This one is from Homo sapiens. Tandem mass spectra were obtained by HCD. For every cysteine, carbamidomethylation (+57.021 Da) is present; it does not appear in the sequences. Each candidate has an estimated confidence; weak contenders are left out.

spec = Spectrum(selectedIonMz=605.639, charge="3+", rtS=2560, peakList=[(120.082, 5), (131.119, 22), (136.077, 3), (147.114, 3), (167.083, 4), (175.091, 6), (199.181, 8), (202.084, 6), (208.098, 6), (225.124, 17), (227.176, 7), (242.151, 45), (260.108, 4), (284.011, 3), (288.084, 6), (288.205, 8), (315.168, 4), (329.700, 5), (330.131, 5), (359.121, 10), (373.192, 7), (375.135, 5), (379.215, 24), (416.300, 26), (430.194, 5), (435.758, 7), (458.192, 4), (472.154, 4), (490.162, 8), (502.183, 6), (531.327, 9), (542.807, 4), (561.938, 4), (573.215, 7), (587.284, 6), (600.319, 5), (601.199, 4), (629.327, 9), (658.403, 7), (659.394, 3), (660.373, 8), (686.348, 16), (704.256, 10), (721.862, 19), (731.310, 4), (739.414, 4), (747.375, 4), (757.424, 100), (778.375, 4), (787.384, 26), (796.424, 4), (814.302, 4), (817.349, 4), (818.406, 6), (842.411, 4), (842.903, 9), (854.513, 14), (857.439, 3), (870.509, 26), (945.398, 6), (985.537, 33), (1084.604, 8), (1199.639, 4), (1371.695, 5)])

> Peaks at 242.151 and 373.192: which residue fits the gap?
Gap of 131.041 observed, consistent with residue mass 131.040 for methionine (M).

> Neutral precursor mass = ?
Neutral mass: 1813.895 Da; formula: (m/z − 1.00728) × 3.

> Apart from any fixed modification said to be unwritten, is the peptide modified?
No modification to report.

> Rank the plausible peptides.
IQMAGDDVDLPEDLRK [99%]

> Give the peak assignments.
ion	m/z
y1	147.114
b2-NH3	225.124
b2	242.151
internal-QM	260.108
internal-GDD	288.084
internal-DDV	330.131
internal-AGDD	359.121
b3	373.192
internal-MAGD	375.135
y6++	379.215
y3	416.300
y7++	435.758
y4	531.327
y9++	542.807
y10++	600.319
y5	660.373
y12++	686.348
y13++	721.862
b7	731.310
y6-H2O	739.414
y6	757.424
y14-H2O++	778.375
y14++	787.384
y15-H2O++	842.411
y15-NH3++	842.903
y7	870.509
b9	945.398
y8	985.537
y9	1084.604
y10	1199.639